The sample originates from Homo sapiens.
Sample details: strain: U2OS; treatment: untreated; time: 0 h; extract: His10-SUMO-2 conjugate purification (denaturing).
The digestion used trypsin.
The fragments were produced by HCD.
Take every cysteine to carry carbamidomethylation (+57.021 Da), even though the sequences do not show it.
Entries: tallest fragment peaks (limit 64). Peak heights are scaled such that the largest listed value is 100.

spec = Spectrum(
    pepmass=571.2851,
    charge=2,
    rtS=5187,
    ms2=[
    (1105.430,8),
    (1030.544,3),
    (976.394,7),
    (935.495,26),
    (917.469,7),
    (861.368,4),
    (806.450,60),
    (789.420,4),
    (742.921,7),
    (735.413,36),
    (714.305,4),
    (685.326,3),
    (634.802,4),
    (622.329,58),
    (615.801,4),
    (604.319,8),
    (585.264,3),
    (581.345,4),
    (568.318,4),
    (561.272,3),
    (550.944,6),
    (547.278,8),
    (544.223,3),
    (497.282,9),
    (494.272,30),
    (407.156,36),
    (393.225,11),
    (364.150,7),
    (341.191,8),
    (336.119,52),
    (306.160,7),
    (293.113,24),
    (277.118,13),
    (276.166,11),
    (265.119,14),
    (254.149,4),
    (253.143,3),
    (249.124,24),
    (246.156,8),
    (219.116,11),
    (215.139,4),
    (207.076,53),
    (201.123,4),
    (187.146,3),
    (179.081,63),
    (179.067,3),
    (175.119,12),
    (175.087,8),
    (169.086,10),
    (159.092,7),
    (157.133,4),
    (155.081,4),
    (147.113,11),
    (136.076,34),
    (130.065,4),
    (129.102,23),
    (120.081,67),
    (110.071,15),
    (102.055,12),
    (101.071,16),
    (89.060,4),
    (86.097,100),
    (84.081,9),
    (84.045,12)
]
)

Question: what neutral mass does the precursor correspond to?
1140.556 Da, which is the difference m/z − 1.00728 multiplied by 2.

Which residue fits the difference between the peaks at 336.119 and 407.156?
Subtraction gives 71.037, which matches the residue mass of alanine (A) (71.037).

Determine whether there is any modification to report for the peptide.
Yes, list carbamylation on the N-terminus.

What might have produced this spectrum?
[+43.0058]-YEALQTFAR
Estimated probability: 99%

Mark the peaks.
175.12 y1, 246.16 y2, 393.23 y3, 494.27 y4, 622.33 y5, 735.41 y6, 806.45 y7, 935.50 y8, 207.08 b1, 336.12 b2, 407.16 b3, 604.32 y5-H2O, 789.42 y7-NH3, 179.08 a1, 249.12 TF internal, 84.05 E-H2O immonium, 86.10 L/I immonium, 101.07 Q immonium, 102.06 E immonium, 120.08 F immonium, 136.08 Y immonium

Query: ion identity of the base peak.
The signal at m/z 86.097 corresponds to L/I immonium, namely the immonium ion of leucine or isoleucine.

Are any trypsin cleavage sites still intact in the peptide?
None were missed.